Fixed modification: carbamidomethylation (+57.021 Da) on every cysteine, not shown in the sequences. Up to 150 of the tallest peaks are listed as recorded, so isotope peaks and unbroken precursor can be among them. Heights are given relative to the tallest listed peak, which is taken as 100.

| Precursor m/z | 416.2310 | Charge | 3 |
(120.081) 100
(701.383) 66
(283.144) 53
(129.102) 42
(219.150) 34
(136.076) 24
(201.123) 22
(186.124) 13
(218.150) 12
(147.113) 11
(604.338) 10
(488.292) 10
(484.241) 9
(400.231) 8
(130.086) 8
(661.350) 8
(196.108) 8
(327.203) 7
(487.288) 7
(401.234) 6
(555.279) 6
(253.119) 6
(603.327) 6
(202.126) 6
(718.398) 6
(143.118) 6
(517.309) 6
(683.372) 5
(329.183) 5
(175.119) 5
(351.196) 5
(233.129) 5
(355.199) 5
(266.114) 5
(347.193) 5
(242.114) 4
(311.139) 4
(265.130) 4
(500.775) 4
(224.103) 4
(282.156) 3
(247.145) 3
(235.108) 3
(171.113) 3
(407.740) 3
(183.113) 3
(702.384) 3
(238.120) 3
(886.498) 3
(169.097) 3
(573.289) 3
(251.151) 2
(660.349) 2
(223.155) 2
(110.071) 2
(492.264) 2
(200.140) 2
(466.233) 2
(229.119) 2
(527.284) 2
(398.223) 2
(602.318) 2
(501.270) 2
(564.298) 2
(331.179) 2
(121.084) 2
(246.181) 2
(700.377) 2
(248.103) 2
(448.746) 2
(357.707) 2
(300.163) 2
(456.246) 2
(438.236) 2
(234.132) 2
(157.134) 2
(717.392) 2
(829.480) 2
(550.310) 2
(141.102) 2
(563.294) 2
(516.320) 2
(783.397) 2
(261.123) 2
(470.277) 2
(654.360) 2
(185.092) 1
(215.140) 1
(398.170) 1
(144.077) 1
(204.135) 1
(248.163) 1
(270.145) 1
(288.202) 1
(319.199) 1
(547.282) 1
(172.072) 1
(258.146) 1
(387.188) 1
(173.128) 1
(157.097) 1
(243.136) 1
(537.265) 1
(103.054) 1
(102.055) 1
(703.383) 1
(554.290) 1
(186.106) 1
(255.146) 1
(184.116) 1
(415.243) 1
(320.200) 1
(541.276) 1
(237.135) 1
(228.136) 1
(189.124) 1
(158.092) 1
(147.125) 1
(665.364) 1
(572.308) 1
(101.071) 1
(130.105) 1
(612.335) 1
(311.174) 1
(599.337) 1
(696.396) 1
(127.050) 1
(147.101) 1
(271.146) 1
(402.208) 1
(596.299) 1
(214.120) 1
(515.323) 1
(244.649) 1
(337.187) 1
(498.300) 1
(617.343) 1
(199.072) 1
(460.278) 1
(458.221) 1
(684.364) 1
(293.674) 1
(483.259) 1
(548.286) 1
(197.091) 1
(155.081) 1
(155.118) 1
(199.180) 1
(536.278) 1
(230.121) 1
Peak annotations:
147.113 → y(1)
218.150 → y(2)
347.193 → y(3)
460.278 → y(4)
701.383 → y(7)
351.196 → y(7)^2
829.480 → y(8)
886.498 → y(9)
500.775 → y(10)^2
550.310 → y(11)^2
247.145 → b(2)
129.102 → y(1)-18
130.086 → y(1)-17
200.140 → y(2)-18
201.123 → y(2)-17
329.183 → y(3)-18
683.372 → y(7)-18
684.364 → y(7)-17
492.264 → y(10)-17^2
219.150 → a(2)
143.118 → internal GI-28
144.077 → internal NG-28
157.097 → internal PS-28
171.113 → internal GI
172.072 → internal NG
185.092 → internal PS
186.124 → internal GK
214.120 → internal VN
215.140 → internal IE-28
224.103 → internal PSG-18
242.114 → internal PSG
243.136 → internal IE
258.146 → internal SGI
355.199 → internal PSGI
387.188 → internal SGIE
484.241 → internal PSGIE
555.279 → internal PSGIEA
102.055 → immonium E
120.081 → immonium F
121.084 → immonium F+i
130.105 → y(1)-18+i
202.126 → y(2)-17+i
702.384 → y(7)+i
703.383 → y(7)+2i
Shortlist:
1) FVNGKPSGIEAK [confident]
Modifications: none; Molecular formula: C56H91N15O17; Theoretical neutral mass: 1245.6717 Da; Taxon: Pisum sativum

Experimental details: Organism: Lathyrus oleraceus. Conditions of this sample: material: chloroplast membrane fraction; extract: sucrose gradient membrane fraction, in-gel tryptic digest. Proteins were proteolysed with trypsin. Measured on Orbitrap Eclipse.